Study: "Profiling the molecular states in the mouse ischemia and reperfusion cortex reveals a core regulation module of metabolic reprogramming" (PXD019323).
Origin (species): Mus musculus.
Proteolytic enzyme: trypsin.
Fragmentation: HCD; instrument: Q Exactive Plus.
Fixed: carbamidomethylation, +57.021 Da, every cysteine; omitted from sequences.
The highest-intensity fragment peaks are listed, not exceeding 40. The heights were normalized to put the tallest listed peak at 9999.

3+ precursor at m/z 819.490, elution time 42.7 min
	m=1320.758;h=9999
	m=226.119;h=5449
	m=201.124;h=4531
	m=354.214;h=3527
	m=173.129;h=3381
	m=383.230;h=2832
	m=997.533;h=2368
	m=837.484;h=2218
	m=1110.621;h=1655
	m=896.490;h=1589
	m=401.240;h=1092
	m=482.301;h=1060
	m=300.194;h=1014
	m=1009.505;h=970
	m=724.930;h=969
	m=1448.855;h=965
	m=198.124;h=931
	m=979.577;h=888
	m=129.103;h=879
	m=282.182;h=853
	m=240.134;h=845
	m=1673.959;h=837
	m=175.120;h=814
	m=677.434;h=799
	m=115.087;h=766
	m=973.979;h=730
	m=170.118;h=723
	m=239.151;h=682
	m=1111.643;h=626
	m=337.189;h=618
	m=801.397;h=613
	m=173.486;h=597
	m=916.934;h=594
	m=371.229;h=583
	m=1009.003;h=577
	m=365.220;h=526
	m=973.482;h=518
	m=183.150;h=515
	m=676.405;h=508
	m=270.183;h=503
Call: SLVTVLGIPQKPIITGYK[+86.0368]SSLR
Est. probability: 80%
Neutral mass: 2455.448 Da
Fragment annotation: 173.129 [a2], 175.120 [y1], 198.124 [internal-PQ-CO], 201.124 [b2], 226.119 [internal-PQ], 270.183 [internal-VLG], 282.182 [b3-H2O], 300.194 [b3], 354.214 [internal-PQK], 371.229 [internal-TVLG], 383.230 [b4-H2O], 401.240 [b4], 482.301 [b5-H2O], 676.405 [y5], 677.434 [internal-PQKPII], 724.930 [y12 2+], 837.484 [y14 2+], 896.490 [y7], 997.533 [y8], 1110.621 [y9], 1320.758 [y11], 1448.855 [y12], 1673.959 [y14]